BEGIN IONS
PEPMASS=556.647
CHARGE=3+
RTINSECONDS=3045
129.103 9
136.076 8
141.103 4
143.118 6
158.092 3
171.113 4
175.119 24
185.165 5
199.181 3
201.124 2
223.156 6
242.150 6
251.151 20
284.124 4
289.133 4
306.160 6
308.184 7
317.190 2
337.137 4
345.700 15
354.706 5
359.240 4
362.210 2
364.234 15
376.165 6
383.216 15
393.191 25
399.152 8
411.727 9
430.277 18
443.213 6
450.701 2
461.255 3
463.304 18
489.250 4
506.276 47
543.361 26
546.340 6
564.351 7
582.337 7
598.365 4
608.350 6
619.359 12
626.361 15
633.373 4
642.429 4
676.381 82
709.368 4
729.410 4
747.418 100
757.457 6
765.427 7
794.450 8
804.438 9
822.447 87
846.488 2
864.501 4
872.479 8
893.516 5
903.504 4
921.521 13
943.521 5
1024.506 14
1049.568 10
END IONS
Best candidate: HLIVTSGGGVAGILSMR, probability 0.99
Modifications: none; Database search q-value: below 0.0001; Protein: CBS domain-containing protein (FRAAL5840, Q0RDJ7); Location: 99-115
Fragment annotation: 143.12 internal VA-28 | 158.09 y(1)-17 | 171.11 internal VA | 175.12 y(1) | 201.12 internal VT | 223.16 a(2) | 242.15 internal AGI | 251.15 b(2) | 289.13 y(2)-17 | 306.16 y(2) | 317.19 b(6)-18^2+ | 345.70 b(7)-18^2+ | 354.71 b(7)^2+ | 364.23 b(3) | 376.17 y(3)-17 | 383.22 b(8)^2+ | 393.19 y(3) | 411.73 b(9)^2+ | 463.30 b(4) | 489.25 y(4)-17 | 506.28 y(4) | 546.34 b(5)-18 | 564.35 b(5) | 619.36 y(5) | 633.37 b(6)-18 | 676.38 y(6) | 729.41 y(7)-18 | 747.42 y(7) | 765.43 b(8) | 794.45 a(9) | 804.44 b(9)-18 | 822.45 b(9) | 846.49 y(8) | 893.52 a(10) | 903.50 y(9) | 921.52 b(10) | 1049.57 b(12)

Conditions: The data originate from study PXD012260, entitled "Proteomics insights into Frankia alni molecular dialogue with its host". Derived from Frankia alni ACN14a. The proteins were cleaved with trypsin. Mass spectrometer used: Q Exactive.